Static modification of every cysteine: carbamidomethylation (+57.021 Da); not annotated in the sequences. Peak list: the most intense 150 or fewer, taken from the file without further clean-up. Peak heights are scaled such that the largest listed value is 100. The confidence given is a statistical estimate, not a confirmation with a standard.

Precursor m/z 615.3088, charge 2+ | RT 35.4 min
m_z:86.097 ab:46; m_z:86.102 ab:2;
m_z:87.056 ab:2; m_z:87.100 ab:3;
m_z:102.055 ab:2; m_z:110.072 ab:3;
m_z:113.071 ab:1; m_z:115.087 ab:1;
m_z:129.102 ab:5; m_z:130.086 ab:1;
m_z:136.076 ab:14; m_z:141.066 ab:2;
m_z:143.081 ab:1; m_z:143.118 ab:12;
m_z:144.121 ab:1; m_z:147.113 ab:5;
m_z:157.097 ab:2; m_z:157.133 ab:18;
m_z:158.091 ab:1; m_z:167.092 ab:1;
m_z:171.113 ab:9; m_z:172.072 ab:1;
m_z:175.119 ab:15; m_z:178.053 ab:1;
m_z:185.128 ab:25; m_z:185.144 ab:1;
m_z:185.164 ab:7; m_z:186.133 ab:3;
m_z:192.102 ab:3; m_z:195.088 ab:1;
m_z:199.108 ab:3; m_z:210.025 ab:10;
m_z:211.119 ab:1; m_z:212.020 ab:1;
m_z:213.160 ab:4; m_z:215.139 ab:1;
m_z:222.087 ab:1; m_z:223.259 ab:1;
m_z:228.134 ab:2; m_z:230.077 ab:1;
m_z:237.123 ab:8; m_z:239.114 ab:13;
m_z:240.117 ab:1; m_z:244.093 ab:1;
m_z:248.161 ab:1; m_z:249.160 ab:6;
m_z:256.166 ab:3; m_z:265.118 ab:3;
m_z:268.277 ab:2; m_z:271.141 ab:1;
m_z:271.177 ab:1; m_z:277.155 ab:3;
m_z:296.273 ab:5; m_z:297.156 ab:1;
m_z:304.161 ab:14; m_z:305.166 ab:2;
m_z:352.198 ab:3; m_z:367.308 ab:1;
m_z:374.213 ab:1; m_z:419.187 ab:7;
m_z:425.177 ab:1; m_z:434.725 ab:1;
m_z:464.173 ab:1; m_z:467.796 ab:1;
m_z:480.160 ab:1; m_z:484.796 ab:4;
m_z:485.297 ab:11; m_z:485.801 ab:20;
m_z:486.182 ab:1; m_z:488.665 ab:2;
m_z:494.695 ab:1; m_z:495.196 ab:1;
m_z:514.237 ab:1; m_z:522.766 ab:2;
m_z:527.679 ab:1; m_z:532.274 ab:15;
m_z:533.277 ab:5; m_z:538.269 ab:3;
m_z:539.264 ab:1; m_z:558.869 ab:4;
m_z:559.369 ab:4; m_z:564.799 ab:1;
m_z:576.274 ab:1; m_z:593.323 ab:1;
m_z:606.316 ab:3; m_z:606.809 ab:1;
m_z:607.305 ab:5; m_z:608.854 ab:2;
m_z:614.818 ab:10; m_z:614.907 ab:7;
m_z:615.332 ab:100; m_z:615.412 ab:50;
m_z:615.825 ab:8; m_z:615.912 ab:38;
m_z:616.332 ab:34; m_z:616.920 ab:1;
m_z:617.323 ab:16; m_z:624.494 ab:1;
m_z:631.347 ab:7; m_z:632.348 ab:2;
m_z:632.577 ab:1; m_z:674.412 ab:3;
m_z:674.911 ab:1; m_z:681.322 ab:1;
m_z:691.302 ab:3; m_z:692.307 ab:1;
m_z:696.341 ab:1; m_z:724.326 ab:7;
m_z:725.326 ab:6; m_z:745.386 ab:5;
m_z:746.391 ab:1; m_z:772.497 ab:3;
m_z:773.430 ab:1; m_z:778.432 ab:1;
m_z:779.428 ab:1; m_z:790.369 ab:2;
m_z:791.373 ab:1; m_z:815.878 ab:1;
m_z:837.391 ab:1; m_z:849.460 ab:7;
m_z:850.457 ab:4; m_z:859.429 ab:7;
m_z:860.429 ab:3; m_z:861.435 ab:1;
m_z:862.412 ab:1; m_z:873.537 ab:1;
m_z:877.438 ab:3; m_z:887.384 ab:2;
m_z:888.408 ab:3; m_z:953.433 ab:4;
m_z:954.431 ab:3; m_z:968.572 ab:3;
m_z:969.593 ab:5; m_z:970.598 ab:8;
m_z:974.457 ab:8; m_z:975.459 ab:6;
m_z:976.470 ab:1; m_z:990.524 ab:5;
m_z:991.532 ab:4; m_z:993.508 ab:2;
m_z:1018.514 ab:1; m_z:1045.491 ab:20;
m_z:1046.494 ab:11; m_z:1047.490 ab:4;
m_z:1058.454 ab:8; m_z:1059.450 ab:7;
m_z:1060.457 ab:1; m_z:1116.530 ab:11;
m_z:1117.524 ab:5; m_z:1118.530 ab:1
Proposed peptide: IAADNNVLDER (prob. 99%)
Modifications: none; Elemental formula: C50H84N16O20; Precursor error: -1.4 ppm; Share of listed intensity explained: 30%; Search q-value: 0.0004; From protein: Allophycocyanin subunit beta-18 (apcF, P74551); Species: Synechocystis sp.; Cleavage: one end was not made by the enzyme; Order not fixed by the main ion series: none
Fragment annotation: 175.119 = y1; 304.161 = y2; 419.187 = y3; 532.274 = y4; 631.347 = y5; 745.386 = y6; 859.429 = y7; 974.457 = y8; 1045.491 = y9; 1116.530 = y10; 185.128 = b2; 256.166 = b3; 158.091 = y1-NH3; 681.322 = b7-NH3; 157.133 = a2; 86.097 = imm(L/I); 87.056 = imm(N); 102.055 = imm(E); 87.100 = imm(L/I)+i; 186.133 = b2+i; 305.166 = y2+i; 533.277 = y4+i; 632.348 = y5+i; 746.391 = y6+i; 860.429 = y7+i; 861.435 = y7+2i; 975.459 = y8+i; 976.470 = y8+2i; 1046.494 = y9+i; 1047.490 = y9+2i; 1117.524 = y10+i; 1118.530 = y10+2i

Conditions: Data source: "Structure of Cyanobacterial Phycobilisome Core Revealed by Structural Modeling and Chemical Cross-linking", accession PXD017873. Sampled organism(s): Synechocystis sp. PCC 6803 substr. GT-S. Proteolysis: trypsin. The mass spectrometer used for acquisition was Q Exactive HF.